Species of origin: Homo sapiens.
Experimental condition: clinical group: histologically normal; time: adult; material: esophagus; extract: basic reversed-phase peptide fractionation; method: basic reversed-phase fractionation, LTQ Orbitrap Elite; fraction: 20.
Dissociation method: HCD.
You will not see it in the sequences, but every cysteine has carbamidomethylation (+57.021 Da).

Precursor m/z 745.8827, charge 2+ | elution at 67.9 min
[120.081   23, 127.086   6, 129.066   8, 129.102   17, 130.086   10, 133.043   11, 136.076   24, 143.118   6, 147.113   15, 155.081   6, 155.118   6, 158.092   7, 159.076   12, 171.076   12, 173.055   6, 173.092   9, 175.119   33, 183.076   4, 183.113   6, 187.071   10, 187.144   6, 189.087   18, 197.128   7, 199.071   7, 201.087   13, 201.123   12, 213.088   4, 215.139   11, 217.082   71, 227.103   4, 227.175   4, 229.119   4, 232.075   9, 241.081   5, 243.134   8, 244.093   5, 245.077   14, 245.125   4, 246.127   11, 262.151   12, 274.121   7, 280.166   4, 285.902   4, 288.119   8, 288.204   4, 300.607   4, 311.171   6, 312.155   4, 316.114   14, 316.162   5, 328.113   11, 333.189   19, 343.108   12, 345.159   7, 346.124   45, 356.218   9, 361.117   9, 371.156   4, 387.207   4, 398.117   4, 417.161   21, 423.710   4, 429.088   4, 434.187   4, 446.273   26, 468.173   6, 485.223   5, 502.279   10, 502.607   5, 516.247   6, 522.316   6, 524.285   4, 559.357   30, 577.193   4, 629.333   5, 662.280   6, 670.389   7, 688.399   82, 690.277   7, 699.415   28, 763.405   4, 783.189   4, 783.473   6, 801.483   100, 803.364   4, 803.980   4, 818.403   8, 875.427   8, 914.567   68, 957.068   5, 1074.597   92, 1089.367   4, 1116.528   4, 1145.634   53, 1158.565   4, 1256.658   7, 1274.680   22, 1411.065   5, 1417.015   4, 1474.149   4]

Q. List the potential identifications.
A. TDEACLIEILASR [99%]

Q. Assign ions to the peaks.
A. 133.043 imm C(cam); 158.092 y1-NH3; 159.076 int AS; 173.092 int EA-CO; 175.119 y1; 183.076 int EA-H2O; 189.087 a2; 199.071 b2-H2O; 201.087 int EA; 215.139 int IE-CO; 217.082 b2; 227.175 int LI; 232.075 int AC; 243.134 int IE; 245.077 int DE; 245.125 y2-NH3; 246.127 int CL-CO; 262.151 y2; 274.121 int CL; 316.114 int DEA; 316.162 y3-NH3; 328.113 b3-H2O; 333.189 y3; 343.108 int EAC-H2O; 345.159 int ACL; 346.124 b3; 356.218 int LIE; 361.117 int EAC; 387.207 int CLI; 417.161 b4; 446.273 y4; 516.247 int CLIE; 559.357 y5; 577.193 b5; 629.333 y11-NH3^2; 662.280 a6; 670.389 y6-H2O; 688.399 y6; 690.277 b6; 783.473 y7-H2O; 801.483 y7; 803.364 b7; 914.567 y8; 1074.597 y9; 1145.634 y10; 1158.565 b10; 1256.658 y11-H2O; 1274.680 y11

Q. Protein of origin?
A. Annexin A11 (ANXA11, P50995), residues 290 to 302.

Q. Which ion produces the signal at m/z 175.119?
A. The ion observed at m/z 175.119 is y1. It represents the last residue (R), charge 1+.